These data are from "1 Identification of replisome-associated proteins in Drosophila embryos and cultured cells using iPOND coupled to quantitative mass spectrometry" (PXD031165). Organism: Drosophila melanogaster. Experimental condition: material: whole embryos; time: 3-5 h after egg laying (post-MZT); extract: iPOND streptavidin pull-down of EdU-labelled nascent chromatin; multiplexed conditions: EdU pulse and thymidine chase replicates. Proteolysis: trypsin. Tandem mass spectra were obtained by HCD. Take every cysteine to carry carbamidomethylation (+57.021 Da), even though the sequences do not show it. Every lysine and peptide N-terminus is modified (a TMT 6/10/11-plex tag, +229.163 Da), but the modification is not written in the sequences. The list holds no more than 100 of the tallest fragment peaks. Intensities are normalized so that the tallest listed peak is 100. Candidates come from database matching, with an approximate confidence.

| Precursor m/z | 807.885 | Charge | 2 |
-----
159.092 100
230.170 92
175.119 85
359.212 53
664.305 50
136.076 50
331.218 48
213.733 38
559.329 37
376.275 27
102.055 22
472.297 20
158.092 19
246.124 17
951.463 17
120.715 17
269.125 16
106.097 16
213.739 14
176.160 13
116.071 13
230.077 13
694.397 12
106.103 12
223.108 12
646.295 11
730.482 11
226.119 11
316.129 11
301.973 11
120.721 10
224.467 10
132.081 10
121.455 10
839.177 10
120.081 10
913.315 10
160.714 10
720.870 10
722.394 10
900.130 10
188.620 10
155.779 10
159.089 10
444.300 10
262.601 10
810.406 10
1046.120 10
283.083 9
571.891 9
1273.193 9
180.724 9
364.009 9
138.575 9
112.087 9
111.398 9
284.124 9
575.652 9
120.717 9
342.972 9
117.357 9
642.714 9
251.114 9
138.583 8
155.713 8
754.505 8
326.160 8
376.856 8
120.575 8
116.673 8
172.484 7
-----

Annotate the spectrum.
y1+ (175.119), y5+ (664.305), b1+ (359.212), b2+ (472.297), b3+ (559.329), b4+ (722.394), b6+ (951.463), y1-NH3+ (158.092), y5-H2O+ (646.295), a1+ (331.218), a2+ (444.300), a4+ (694.397), internal ND (230.077), internal WE (316.129), imm(E) (102.055), imm(R-NH3) (112.087), imm(Y) (136.076), imm(W) (159.092), cleaved tag (230.170)

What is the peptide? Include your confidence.
ELSYNDSSWER
Chance of being right: 0.99

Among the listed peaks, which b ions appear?
b1, b2, b3, b4 and b6.

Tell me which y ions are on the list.
y1 and y5.

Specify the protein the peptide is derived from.
Chromodomain-helicase-DNA-binding protein 3 (Chd3, O16102), residues 203 to 213.